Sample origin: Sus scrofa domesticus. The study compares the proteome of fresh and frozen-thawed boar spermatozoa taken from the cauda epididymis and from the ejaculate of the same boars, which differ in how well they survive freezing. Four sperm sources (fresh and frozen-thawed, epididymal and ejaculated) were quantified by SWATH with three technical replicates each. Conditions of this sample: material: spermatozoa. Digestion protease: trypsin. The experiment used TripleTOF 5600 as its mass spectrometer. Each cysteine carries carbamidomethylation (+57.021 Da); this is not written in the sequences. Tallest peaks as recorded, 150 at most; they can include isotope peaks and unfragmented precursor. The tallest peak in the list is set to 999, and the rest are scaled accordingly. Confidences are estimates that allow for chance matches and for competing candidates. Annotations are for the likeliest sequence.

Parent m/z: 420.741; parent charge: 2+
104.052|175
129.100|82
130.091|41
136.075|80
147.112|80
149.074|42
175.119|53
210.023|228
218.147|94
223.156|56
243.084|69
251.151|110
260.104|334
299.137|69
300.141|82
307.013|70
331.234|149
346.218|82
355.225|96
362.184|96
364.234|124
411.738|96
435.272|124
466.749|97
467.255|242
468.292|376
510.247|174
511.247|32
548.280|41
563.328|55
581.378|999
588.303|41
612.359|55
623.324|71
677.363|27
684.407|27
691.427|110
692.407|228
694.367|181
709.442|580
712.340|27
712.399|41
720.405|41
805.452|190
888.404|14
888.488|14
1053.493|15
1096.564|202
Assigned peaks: [(147.112, "y1 +K"), (218.147, "y2 +A"), (331.234, "y3 +L"), (468.292, "y4 +H"), (581.378, "y5 +I"), (709.442, "y6 +Q"), (355.225, "y6++"), (260.104, "b2 +MQ"), (510.247, "b4 +IH"), (623.324, "b5 +L"), (694.367, "b6 +A"), (129.100, "y1-H2O"), (692.407, "y6-NH3"), (243.084, "b2-NH3"), (411.738, "p-H2O++"), (223.156, "internal IH-CO"), (251.151, "internal IH"), (364.234, "internal IHL"), (435.272, "internal IHLA"), (104.052, "immonium M"), (511.247, "b4 M+1")]
Top hit: MQIHLAK
Confidence: high, 99%
Modifications: none
Elemental formula: C37H65N11O9S
Calculated monoisotopic mass: 839.4687 Da
Share of listed intensity explained: 67%
Backbone bonds with an ion: 6 of 6
Observed mass: 839.467 Da